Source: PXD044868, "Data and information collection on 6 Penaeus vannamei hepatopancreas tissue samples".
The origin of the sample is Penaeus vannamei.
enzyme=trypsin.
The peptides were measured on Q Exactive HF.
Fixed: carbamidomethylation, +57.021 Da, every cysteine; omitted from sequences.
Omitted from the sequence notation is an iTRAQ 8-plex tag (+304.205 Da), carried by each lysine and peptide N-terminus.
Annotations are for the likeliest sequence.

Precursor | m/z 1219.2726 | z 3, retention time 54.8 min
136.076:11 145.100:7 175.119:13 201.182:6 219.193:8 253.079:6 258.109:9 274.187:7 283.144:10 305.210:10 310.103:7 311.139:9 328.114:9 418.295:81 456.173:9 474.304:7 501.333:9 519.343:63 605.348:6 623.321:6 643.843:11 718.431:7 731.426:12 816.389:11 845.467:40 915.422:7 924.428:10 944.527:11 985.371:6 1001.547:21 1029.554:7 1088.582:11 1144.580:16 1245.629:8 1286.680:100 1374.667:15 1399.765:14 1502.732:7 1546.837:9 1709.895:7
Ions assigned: {"y12": 1286.680, "b1": 418.295, "b2": 519.343, "b5": 845.467, "y9": 1001.547, "b8": 1144.580, "b10": 1374.667, "y13": 1399.765, "y1": 175.119, "b4": 731.426, "y8": 944.527, "y10": 1088.582, "y12^2": 643.843, "immonium Y": 136.076, "internal YF-CO": 283.144, "internal EQ": 258.109, "internal YF": 311.139, "b2-H2O": 501.333, "y14": 1546.837, "b9": 1245.629, "y4": 474.304, "b11": 1502.732, "y15": 1709.895, "y6": 718.431, "b7": 1029.554, "y2": 274.187, "y5": 605.348}
Peptide: ITPDNPSDTEQEDTVYFLPTSGPELMTVVR, 99%
PTMs: only the fixed ones
Molecular formula: C153[13C]7H251N38[15N]O56S
Error: +1.1 ppm
Bond coverage: 21 of 29
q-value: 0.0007
Protein's organism: Penaeus vannamei
Observed mass: 3654.796 Da
Order not fixed by the main ion series: P3-D4, P6-S7, E12-V15, P19-T20, P23-E24, T27-V28